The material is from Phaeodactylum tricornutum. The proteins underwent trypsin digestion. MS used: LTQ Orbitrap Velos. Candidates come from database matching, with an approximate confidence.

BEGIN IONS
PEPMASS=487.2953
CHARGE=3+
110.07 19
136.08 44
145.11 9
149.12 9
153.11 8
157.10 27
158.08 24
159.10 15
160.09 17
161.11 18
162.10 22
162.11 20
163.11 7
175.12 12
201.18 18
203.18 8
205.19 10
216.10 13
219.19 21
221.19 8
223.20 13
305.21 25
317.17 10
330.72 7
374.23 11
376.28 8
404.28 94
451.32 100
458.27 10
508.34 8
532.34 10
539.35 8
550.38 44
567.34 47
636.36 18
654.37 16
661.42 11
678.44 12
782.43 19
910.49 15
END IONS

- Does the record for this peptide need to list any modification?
  Yes, this peptide has an iTRAQ 8-plex tag on the N-terminus and an iTRAQ 8-plex tag on K7.

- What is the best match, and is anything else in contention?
  [iTRAQ8plex]-VYSQQVK[iTRAQ8plex]
Posterior probability: 0.99

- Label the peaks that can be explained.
  imm Y at 136.08 | internal-SQ at 216.10 | cleaved tag at 305.21 | a1 at 376.28 | b1 at 404.28 | y1 at 451.32 | a2 at 539.35 | y2 at 550.38 | b2 at 567.34 | b3-H2O at 636.36 | b3 at 654.37 | y3-NH3 at 661.42 | y3 at 678.44 | b4 at 782.43 | b5 at 910.49